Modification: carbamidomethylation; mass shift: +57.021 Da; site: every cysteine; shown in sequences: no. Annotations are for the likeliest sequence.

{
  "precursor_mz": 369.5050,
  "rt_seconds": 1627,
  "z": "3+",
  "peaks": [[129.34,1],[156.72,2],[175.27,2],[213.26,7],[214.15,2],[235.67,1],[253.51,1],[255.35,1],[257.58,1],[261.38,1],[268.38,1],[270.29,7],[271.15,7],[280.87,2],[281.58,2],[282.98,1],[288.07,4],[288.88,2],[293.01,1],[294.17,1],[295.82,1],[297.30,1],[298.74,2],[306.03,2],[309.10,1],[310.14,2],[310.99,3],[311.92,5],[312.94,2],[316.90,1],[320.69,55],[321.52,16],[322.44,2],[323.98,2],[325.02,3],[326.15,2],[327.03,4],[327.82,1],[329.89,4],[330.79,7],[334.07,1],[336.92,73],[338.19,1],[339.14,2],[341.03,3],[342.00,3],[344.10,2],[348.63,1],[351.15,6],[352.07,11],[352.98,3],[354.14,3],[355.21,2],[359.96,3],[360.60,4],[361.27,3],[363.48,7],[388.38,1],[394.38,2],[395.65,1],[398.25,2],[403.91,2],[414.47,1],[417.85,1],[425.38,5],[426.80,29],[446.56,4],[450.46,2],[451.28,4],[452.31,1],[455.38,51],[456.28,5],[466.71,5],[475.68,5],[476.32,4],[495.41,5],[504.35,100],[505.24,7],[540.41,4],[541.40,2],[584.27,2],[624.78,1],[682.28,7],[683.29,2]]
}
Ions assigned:
175.27 y1 +R
425.38 y3 +LH
540.41 y4 +D
504.35 y9(2+)
682.28 b7
426.80 y8-98(2+)
455.38 y9-98(2+)
584.27 b7-98
336.92 precursor-98(3+)
541.40 y4 M+1
683.29 b7 M+1
Ranking:
1) VGGS[+79.9663]SVDLHR (confidence 60%)
2) VGGSS[+79.9663]VDLHR (confidence 40%)
Same sequence; the site is what is uncertain.
Observed mass: 1105.493 Da

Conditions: Biological source: Mus musculus. Digestion enzyme: trypsin. Fragmentation mode: CID. MS2 resolution: low (0.5 m/z tolerance).